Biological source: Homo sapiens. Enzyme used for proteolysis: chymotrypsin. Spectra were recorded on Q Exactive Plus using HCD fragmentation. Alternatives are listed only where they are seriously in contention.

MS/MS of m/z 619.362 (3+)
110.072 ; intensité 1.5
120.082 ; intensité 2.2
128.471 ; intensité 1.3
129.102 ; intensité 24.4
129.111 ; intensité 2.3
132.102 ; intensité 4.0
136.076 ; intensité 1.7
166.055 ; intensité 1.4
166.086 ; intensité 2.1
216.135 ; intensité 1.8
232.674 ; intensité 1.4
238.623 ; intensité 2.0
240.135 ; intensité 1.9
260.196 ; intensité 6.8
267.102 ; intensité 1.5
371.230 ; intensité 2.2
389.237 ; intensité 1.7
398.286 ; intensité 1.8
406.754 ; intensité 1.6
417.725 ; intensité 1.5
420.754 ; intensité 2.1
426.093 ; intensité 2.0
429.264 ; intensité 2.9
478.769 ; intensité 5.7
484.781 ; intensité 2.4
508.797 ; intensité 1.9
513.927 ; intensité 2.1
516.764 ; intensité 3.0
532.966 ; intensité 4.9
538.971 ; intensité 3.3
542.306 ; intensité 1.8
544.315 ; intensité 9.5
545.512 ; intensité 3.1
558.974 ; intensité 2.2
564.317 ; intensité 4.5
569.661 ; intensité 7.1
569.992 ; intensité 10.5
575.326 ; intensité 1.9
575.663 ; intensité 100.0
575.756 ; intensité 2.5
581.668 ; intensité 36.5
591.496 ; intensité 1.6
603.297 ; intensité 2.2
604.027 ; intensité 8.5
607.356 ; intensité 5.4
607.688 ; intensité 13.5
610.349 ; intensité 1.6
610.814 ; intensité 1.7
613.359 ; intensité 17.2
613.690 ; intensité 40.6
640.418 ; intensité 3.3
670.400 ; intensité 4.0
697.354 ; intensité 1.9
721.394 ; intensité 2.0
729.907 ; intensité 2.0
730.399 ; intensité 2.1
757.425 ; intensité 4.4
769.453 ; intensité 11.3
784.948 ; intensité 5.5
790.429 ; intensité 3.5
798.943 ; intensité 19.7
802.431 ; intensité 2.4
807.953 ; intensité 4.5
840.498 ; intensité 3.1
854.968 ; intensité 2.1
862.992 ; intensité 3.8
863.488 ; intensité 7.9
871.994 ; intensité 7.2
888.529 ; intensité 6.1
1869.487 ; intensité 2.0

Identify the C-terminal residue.
Leucine or isoleucine, i.e. L/I.

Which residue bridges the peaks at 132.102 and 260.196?
Measured gap 128.094 versus residue mass 128.095: a match to lysine (K).

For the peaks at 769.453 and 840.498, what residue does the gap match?
A difference of 71.045 is observed; it matches alanine (A), residue mass 71.037.

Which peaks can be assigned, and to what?
y1 = 132.10 | y2 = 260.20 | y3 = 389.24 | y7 = 888.53 | y8²⁺ = 508.80 | y9²⁺ = 544.32 | y12²⁺ = 729.91 | y13²⁺ = 807.95 | y13³⁺ = 538.97 | y14²⁺ = 871.99 | y14³⁺ = 581.67 | b3 = 398.29 | b5 = 640.42 | b6 = 769.45 | b7 = 840.50 | b7²⁺ = 420.75 | b8²⁺ = 484.78 | b11²⁺ = 670.40 | b13²⁺ = 798.94 | b14²⁺ = 862.99 | y3-H2O = 371.23 | y12-NH3²⁺ = 721.39 | y14-NH3²⁺ = 863.49 | b13-NH3²⁺ = 790.43 | p-H2O³⁺ = 613.36 | p-NH3³⁺ = 613.69 | int KRQE = 542.31

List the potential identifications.
  IKRLEEAQSKRQEKL (99%)